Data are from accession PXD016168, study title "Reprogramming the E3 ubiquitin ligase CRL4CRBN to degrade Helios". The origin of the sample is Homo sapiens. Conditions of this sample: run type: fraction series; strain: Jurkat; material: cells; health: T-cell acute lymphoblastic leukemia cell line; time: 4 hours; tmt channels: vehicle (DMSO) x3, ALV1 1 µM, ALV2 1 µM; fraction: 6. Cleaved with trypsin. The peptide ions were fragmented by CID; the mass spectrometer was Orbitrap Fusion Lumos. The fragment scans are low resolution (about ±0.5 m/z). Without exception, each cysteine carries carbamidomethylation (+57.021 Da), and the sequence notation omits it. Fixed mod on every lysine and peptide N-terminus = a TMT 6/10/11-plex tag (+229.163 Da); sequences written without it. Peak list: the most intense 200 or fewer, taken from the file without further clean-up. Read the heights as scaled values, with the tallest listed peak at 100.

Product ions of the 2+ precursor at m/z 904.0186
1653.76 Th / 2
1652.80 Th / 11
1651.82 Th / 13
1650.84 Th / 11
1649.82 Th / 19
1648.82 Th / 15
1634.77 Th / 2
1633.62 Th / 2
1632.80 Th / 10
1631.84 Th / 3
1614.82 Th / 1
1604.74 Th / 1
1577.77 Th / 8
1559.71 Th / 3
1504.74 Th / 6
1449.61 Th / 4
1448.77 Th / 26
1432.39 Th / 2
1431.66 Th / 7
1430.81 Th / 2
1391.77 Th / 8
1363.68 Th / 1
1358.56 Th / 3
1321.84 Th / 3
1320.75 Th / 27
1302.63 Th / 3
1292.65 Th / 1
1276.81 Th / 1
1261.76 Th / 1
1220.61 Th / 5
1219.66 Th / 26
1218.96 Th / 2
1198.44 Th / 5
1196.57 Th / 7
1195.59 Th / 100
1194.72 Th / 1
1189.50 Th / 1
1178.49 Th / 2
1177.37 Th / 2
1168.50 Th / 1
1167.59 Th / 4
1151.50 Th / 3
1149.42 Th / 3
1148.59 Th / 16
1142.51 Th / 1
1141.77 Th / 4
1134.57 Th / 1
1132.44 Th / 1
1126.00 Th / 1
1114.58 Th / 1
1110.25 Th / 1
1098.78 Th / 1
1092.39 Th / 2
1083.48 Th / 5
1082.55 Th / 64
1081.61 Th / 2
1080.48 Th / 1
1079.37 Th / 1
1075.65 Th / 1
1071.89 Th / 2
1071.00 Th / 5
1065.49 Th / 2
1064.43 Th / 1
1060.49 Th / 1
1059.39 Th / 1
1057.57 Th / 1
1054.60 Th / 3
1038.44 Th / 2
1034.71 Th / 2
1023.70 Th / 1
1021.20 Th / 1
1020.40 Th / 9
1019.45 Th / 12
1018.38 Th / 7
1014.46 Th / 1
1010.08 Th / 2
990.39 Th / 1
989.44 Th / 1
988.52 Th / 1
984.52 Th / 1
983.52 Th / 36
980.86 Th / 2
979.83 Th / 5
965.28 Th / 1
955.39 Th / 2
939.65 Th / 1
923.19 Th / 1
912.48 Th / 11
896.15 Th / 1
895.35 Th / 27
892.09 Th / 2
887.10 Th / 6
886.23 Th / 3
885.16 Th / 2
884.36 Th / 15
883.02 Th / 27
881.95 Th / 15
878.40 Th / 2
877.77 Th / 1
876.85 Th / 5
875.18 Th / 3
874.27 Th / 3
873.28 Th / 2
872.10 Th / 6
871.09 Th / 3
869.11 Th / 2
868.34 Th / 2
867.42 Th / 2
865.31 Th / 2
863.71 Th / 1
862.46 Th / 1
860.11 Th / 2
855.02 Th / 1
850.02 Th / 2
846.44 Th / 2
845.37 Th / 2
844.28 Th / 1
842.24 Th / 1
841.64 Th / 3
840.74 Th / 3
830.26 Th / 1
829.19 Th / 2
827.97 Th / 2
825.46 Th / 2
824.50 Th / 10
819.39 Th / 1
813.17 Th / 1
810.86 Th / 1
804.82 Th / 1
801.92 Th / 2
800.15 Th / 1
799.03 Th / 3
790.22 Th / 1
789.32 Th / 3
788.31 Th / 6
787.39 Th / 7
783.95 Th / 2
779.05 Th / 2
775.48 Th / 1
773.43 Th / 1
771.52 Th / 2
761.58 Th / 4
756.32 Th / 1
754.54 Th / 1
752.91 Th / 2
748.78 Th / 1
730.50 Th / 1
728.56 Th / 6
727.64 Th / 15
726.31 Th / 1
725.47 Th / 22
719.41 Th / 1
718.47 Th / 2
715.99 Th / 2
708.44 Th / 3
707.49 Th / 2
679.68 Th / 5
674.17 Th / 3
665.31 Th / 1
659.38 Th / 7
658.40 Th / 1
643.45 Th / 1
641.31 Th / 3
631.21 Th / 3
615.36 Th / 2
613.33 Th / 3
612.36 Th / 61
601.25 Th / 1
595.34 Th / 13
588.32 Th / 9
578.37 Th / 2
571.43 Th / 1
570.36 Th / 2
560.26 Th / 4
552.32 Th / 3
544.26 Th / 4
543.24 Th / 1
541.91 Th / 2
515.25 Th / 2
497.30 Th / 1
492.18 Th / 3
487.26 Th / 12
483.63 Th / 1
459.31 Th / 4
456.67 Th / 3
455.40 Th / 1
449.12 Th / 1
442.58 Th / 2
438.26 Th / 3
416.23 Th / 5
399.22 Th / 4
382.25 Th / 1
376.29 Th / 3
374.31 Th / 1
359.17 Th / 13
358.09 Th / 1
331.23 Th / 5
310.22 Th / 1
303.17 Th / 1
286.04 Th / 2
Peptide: EQTAD[Dehydrated]GVAVIPVLQR
Chance of being right: 85%
Elemental formula: C77[13C]4H136N21[15N]O24 | Calculated monoisotopic mass: 1806.0202 Da | Backbone bonds with an ion: 11 of 14 | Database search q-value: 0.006 | From protein: ADP-sugar pyrophosphatase (NUDT5, Q9UKK9) | Protein positions: 56-70 | Organism: Homo sapiens | Precursor neutral mass: 1806.023 Da
Peak identities:
m/z 331.23: a1
m/z 359.17: b1
m/z 399.22: y3-NH3
m/z 416.23: y3
m/z 459.31: a2
m/z 487.26: b2
m/z 560.26: a3
m/z 570.36: b3-H2O
m/z 588.32: b3
m/z 595.34: y5-NH3
m/z 612.36: y5
m/z 613.33: y5 13C
m/z 641.31: b4-H2O
m/z 659.38: b4
m/z 708.44: y6-NH3
m/z 725.47: y6
m/z 726.31: y6 13C
m/z 824.50: y7
m/z 825.46: y7 13C
m/z 912.48: b7
m/z 983.52: b8
m/z 984.52: b8 13C
m/z 1082.55: b9
m/z 1083.48: b9 13C
m/z 1148.59: y11
m/z 1149.42: y11 13C
m/z 1167.59: a10
m/z 1195.59: b10
m/z 1196.57: b10 13C
m/z 1219.66: y12
m/z 1220.61: y12 13C
m/z 1302.63: y13-H2O
m/z 1320.75: y13
m/z 1321.84: y13 13C
m/z 1391.77: b12
m/z 1448.77: y14
m/z 1449.61: y14 13C
m/z 1504.74: b13
m/z 1632.80: b14
m/z 1633.62: b14 13C